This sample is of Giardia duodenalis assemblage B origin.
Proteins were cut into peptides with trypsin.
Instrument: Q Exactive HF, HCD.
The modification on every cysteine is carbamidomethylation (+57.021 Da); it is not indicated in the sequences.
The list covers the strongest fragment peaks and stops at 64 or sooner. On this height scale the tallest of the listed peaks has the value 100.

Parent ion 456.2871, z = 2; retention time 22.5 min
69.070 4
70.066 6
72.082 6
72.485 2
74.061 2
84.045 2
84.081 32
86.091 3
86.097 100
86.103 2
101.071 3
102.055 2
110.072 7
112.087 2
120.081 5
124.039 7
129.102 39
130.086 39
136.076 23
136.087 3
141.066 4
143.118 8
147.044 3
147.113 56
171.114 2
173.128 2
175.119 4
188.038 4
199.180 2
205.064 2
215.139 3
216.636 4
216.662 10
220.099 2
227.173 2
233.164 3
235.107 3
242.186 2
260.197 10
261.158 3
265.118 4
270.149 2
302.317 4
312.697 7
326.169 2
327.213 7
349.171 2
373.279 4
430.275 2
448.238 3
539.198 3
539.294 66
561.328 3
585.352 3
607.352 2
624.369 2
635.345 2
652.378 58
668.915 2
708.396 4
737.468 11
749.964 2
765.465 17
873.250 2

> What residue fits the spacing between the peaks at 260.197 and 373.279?
For a gap of 113.082, the match is leucine or isoleucine (L/I), with residue mass 113.084.

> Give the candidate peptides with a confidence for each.
1) GIRPDIIK: 99%

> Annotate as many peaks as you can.
70.066 -> imm. P, 84.081 -> imm. K-NH3, 86.097 -> imm. L/I, 112.087 -> imm. R-NH3, 129.102 -> y1-H2O+, 130.086 -> y1-NH3+, 143.118 -> a2+, 147.113 -> y1+, 171.114 -> b2+, 199.180 -> int(II-CO), 227.173 -> int(II), 242.186 -> y2-H2O+, 260.197 -> y2+, 270.149 -> b5++, 326.169 -> int(PDI), 327.213 -> b3+, 373.279 -> y3+, 539.294 -> b5+, 585.352 -> y5+, 635.345 -> b6-NH3+, 652.378 -> b6+, 737.468 -> a7+, 765.465 -> b7+

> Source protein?
40S ribosomal protein S4 (QR46_0942, A0A132NYA8), residues 242 to 249.